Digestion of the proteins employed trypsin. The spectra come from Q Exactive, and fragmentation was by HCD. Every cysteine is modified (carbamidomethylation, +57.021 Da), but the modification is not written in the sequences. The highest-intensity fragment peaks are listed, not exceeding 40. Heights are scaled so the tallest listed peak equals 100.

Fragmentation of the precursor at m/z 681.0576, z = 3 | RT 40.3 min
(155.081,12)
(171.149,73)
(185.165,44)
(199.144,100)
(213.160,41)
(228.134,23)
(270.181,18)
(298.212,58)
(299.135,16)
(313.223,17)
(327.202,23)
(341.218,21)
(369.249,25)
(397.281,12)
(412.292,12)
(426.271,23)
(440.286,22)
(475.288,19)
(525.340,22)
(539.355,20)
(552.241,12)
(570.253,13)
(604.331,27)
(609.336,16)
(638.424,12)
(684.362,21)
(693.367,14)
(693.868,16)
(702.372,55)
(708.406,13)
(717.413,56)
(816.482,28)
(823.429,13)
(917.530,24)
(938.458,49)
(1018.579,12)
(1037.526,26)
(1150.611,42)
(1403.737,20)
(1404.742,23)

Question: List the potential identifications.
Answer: VVVVAGIPGSGSTTVLENTLK (confident)

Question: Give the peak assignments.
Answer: PG internal (155.081), a2 (171.149), b2 (199.144), VAG internal (228.134), VVA internal (270.181), b3 (298.212), PGSG internal (299.135), VVAG internal (327.202), VAGI internal (341.218), VVVA internal (369.249), b4 (397.281), y4 (475.288), b6 (525.340), y5 (604.331), b7 (638.424), y14-H2O²⁺ (693.367), y14-H2O²⁺+i (693.868), y14²⁺ (702.372), y6 (717.413), y7 (816.482), y8 (917.530), y9 (1018.579), y14 (1403.737), y14+i (1404.742)
Looks chimeric with: IVLVDDVLYTGR, 2+, precursor 681.89. Ions: b2 (213.160), y5 (609.336), y6 (708.406), y7 (823.429), y8 (938.458), y9 (1037.526), y10 (1150.611)